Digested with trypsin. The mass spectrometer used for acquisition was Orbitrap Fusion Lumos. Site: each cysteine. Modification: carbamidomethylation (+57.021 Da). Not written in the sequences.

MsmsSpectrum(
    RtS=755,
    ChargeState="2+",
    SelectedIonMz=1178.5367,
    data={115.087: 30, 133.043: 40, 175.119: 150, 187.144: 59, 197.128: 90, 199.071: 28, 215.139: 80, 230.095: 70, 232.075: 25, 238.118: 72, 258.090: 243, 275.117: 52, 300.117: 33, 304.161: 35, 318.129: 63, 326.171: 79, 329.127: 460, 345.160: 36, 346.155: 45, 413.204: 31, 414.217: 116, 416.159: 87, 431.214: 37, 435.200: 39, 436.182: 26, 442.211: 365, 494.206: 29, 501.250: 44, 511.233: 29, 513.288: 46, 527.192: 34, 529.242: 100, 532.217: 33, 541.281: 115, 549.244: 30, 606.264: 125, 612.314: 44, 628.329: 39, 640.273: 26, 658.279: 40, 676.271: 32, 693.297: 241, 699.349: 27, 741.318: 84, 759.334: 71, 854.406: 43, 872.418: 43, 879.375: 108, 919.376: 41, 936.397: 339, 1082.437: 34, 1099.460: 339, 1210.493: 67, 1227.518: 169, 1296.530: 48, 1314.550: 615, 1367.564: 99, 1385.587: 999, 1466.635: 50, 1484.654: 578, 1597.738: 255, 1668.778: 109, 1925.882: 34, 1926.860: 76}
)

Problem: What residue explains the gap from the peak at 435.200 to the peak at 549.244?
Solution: gap=114.044; residue=asparagine (N); residue mass=114.043

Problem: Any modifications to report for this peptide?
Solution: No, none to report.

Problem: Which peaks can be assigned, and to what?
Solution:
175.12: y1 +R
304.16: y2 +E
435.20: y3 +M
549.24: y4 +N
606.26: y5 +G
693.30: y6 +S
879.38: y7 +W
936.40: y8 +G
1099.46: y9 +Y
1227.52: y10 +Q
1314.55: y11 +S
1385.59: y12 +A
1484.65: y13 +V
1597.74: y14 +L
1668.78: y15 +A
215.14: b2 +LT
431.21: b4 +ES
759.33: b7 +PCA
872.42: b8 +L
532.22: y4-NH3
676.27: y6-NH3
919.38: y8-NH3
1082.44: y9-NH3
1210.49: y10-NH3
1296.53: y11-H2O
1466.64: y13-H2O
197.13: b2-H2O
326.17: b3-H2O
413.20: b4-H2O
741.32: b7-H2O
854.41: b8-H2O
187.14: a2
230.10: internal PC-CO
232.08: internal CA
258.09: internal PC
300.12: internal TES-H2O
318.13: internal TES
329.13: internal PCA
345.16: internal CAL
416.16: internal SPCA
436.18: internal SQYG
442.21: internal PCAL
494.21: internal YGWS
541.28: internal PCALV
612.31: internal PCALVA
133.04: imm(C(cam))

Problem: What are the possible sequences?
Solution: LTESPCALVASQYGWSGNMER (confidence 99%)

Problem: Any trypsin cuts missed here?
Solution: No site was missed.

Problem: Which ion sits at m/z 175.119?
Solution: The ion y1 accounts for m/z 175.119: the last residue (R), charge 1+.